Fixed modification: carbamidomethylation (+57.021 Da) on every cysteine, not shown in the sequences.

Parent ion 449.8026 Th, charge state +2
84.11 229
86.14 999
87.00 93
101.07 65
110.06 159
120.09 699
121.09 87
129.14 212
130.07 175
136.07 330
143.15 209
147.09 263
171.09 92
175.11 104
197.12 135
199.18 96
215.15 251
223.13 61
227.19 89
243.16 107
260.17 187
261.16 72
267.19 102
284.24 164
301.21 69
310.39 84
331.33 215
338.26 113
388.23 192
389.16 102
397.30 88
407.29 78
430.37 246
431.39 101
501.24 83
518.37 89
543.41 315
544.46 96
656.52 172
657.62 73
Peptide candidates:
#1 ELILVALK 0.99
Molecular formula: C43H79N9O11
Monoisotopic mass: 897.5899 Da
Share of listed intensity explained: 46%
Bond coverage: 6 of 7
Source protein: P-type ATPase A domain-containing protein (TGME49_318460, S8F9H9)
Protein positions: 1112-1119
Measured neutral mass: 897.591 Da
Marked peaks: [(86.14, "immonium L/I"), (129.14, "y1-H2O"), (147.09, "y1"), (215.15, "a2"), (243.16, "b2"), (260.17, "y2"), (331.33, "y3"), (338.26, "b3-H2O"), (430.37, "y4"), (543.41, "y5"), (544.46, "y5 iso1"), (656.52, "y6"), (657.62, "y6 iso1")]

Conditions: This sample is of Toxoplasma gondii origin. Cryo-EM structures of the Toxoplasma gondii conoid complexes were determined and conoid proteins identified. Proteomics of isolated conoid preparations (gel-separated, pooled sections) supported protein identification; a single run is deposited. Digestion was done with trypsin. Spectra were acquired on Orbitrap Eclipse. Fragment m/z values are accurate only to about 0.5.